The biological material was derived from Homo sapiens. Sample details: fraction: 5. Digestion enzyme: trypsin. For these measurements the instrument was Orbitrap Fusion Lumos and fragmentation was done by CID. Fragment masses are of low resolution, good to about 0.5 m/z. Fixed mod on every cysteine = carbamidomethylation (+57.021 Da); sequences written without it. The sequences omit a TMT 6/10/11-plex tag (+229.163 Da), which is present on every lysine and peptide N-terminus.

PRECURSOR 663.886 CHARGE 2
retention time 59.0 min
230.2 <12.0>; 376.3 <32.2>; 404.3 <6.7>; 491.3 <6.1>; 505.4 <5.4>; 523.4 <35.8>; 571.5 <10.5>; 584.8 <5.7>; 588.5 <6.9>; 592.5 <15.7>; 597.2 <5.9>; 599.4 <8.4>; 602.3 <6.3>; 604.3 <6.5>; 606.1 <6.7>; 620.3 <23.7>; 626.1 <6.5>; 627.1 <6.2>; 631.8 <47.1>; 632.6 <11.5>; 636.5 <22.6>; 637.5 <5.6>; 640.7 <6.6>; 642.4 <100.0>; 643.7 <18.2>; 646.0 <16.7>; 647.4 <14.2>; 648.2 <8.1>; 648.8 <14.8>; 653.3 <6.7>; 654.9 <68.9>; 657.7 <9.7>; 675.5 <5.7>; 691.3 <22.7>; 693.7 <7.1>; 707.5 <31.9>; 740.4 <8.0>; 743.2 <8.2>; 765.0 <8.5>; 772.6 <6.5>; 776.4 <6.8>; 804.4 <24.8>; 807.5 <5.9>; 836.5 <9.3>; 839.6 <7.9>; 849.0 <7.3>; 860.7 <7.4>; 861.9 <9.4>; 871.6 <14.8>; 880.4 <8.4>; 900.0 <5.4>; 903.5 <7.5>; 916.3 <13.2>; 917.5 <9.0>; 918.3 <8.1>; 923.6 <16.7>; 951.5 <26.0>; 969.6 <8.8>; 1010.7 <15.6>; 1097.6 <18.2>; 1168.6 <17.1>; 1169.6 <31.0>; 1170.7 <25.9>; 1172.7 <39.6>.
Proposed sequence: SSSEALFK (99%)
Chemical formula: C54[13C]8H101N11[15N]2O18 | Intensity explained: 37% | Precursor neutral mass: 1325.757 Da | Order not shown by the fragments: none
Fragment ions: 523.4 (y2); 636.5 (y3); 707.5 (y4); 836.5 (y5); 923.6 (y6); 1010.7 (y7); 404.3 (b2); 491.3 (b3); 620.3 (b4); 691.3 (b5); 804.4 (b6); 951.5 (b7); 505.4 (y2-H2O); 602.3 (b4-H2O); 776.4 (a6); 376.3 (y1 or a2); 654.9 (precursor-H2O²⁺); 637.5 (y3 isotope)